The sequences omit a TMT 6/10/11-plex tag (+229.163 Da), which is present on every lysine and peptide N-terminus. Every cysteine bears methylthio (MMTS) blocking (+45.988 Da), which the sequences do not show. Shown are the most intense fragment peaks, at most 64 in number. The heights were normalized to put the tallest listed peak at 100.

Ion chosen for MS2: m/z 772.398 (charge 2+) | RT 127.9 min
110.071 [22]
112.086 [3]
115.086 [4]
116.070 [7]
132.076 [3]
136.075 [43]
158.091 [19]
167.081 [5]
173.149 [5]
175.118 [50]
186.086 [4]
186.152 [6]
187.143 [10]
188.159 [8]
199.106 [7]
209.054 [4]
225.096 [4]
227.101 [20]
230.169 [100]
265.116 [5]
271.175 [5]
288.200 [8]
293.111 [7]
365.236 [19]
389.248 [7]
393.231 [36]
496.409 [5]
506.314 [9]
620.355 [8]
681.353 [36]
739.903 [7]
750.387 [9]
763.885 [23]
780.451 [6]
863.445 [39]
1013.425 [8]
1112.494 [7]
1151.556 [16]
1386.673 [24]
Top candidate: YLNQDYETLR (0.99)
Theoretical neutral mass: 1542.7881 Da
Residues whose order the peaks leave open: Q4-D5, Y6-E7
Fragment matches:
112.086 → imm. R-NH3
136.075 → imm. Y
158.091 → y1-NH3
175.118 → y1
230.169 → tag ion
265.116 → internal-YE-CO
271.175 → y2-NH3
288.200 → y2
293.111 → internal-YE
365.236 → a1
389.248 → y3
393.231 → b1
506.314 → b2
620.355 → b3
681.353 → y5
763.885 → parent-NH3++
863.445 → b5
1151.556 → y9

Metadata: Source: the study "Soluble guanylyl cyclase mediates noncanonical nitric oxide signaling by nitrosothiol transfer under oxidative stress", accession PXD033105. The study covers Mus musculus and Rattus norvegicus. The digestion used trypsin. Instrument used: Q Exactive HF.